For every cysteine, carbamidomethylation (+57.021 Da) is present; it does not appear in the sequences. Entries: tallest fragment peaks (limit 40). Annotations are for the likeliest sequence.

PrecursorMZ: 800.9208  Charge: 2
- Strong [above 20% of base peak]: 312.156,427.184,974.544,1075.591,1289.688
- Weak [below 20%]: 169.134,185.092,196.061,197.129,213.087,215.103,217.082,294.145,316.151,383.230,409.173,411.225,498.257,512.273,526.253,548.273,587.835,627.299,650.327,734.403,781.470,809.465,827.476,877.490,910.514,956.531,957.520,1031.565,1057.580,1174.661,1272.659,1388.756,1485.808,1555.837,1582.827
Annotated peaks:
650.33	y6
877.49	y8
974.54	y9
1075.59	y10
1174.66	y11
587.84	y11++
1289.69	y12
1388.76	y13
1485.81	y14
213.09	b2
312.16	b3
427.18	b4
526.25	b5
627.30	b6
956.53	y9-H2O
957.52	y9-NH3
1057.58	y10-H2O
1272.66	y12-NH3
734.40	y14-H2O++
294.15	b3-H2O
409.17	b4-H2O
185.09	a2
498.26	a5
169.13	internal-PV-CO
197.13	internal-PV
215.10	internal-VD
316.15	internal-DVT
411.23	internal-PVDV
512.27	internal-PVDVT
Sequence: DPVDVTPVKGRDGVF, almost certain, 99%
Precursor error: +0.9 ppm
Intensity explained: 89%
Cleavages seen: 8 of 14
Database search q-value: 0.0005
Protein: Probable isocitrate dehydrogenase [NAD] subunit alpha, mitochondrial (idha-1, Q93714)
Location: 57-71
Organism: Caenorhabditis elegans
Measured neutral mass: 1599.827 Da
Order taken from the database: V8-K9, G10-F15

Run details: The origin of the sample is Caenorhabditis elegans. The sample: strain: syp-4::ha(ie29); gfp::cosa-1(meIs8); genotype: HA-tagged SYP-4, GFP-tagged COSA-1; material: meiotic nuclei from germline; time: young adult (48 hours after L1); medium: peptone-enriched nematode growth medium with E. coli OP50; treatment: bait: anti-HA antibody (SYP-4::HA); extract: anti-HA immunoprecipitation, in-gel digestion. Peptides were generated by digestion with chymotrypsin.